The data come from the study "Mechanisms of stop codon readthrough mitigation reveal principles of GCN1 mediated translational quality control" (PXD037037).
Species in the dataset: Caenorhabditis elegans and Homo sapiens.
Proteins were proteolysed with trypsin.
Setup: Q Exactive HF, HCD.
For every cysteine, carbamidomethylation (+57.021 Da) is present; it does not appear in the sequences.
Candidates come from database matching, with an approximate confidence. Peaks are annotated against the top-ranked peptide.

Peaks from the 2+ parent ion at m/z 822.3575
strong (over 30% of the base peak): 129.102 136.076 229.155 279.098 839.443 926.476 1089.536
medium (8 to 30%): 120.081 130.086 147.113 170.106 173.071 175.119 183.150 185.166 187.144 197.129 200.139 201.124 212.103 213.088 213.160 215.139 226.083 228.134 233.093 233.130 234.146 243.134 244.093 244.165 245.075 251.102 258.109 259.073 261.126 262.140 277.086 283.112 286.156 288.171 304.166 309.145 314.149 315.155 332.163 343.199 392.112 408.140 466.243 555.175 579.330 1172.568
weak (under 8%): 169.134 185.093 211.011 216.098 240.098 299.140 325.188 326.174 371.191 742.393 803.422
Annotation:
ion	m/z
y1	175.119
y4	466.243
y5	579.330
y6	742.393
y7	839.443
y8	926.476
y9	1089.536
b2	279.098
b3	408.140
b4	555.175
y10-CH4SO	1172.568
a2	251.102
int. DEM[+15.9949]	392.112
F immonium	120.081
Y immonium	136.076
Putative peptide: YDEM[+15.9949]YSPYLGSFR (secure)
PTMs: oxidation on M4 | Formula: C75H102N16O24S | Calculated mass: 1642.6974 Da | Precursor mass error: +1.9 ppm | Intensity explained: 41% | Backbone bonds with an ion: 9 of 12 | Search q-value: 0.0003 | Protein match: Uncharacterized protein (B0379.1, Q9XU45) | Protein's organism: Caenorhabditis elegans